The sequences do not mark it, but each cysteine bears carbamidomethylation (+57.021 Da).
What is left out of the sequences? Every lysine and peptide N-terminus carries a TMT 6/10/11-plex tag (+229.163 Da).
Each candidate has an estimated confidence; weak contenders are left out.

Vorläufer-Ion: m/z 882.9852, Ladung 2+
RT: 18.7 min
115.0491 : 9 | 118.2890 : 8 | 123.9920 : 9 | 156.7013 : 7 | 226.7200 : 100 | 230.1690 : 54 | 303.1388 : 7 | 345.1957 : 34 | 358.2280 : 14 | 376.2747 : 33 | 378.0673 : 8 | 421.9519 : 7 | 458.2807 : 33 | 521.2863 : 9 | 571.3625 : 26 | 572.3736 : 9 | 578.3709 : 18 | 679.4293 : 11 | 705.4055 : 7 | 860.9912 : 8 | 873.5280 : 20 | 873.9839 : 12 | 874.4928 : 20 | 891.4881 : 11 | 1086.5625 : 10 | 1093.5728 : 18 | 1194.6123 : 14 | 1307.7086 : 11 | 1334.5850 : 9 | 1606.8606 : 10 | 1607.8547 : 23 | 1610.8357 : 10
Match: DLLTGGGNETTTK (99%)
Formula: C69[13C]8H131N17[15N]2O27 | Intensity explained: 54% | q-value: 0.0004
Ion assignments: 115.0491 = int. GG, 230.1690 = intact tag, 345.1957 = b1, 376.2747 = y1, 458.2807 = b2, 571.3625 = b3, 572.3736 = b3 13C, 578.3709 = y3, 679.4293 = y4, 873.9839 = parent-H2O^2+, 874.4928 = parent-NH3^2+, 1086.5625 = b9, 1093.5728 = y9, 1194.6123 = y10, 1307.7086 = y11

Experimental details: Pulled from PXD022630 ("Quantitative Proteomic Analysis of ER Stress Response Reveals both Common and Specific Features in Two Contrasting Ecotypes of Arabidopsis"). The sample material stems from Arabidopsis thaliana. The sample: material: whole seedlings. Proteolysis: trypsin. Mass spectrometer: Q Exactive. Fragmentation method: HCD.